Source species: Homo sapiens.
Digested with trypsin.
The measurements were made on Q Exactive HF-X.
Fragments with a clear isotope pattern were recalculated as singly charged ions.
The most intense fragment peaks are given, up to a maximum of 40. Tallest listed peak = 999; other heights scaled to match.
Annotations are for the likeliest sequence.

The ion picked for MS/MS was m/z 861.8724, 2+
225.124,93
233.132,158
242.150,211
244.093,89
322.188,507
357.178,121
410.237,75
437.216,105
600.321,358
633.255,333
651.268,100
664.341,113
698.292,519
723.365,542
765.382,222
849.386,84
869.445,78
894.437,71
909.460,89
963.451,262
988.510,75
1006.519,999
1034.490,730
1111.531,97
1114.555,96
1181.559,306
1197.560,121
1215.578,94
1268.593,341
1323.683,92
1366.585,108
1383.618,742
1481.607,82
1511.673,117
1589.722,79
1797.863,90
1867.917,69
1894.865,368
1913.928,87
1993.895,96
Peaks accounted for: y2 at 322.188; y3 at 437.216; y5 at 664.341; y6 at 765.382; y7 at 894.437; y11 at 1366.585; y12 at 1481.607; b2 at 242.150; b3 at 357.178; y8-H3PO4 at 963.451; y9-H3PO4 at 1034.490; y10-H3PO4 at 1181.559; y11-H3PO4 at 1268.593; y12-H3PO4 at 1383.618; y13-H3PO4 at 1511.673; b2-NH3 at 225.124; internal QD at 244.093
ID: LQDSFAS[+79.9663]ETNLDFR
ID confidence: very high, 99%
Elemental formula: C71H108N19O29P | Calculated monoisotopic mass: 1721.7298 Da | Error: +0.3 ppm | Share of listed intensity explained: 47% | Bond coverage: 7 of 13 | Order not shown by the fragments: L1-Q2, S4-S7, N10-L11, F13-R14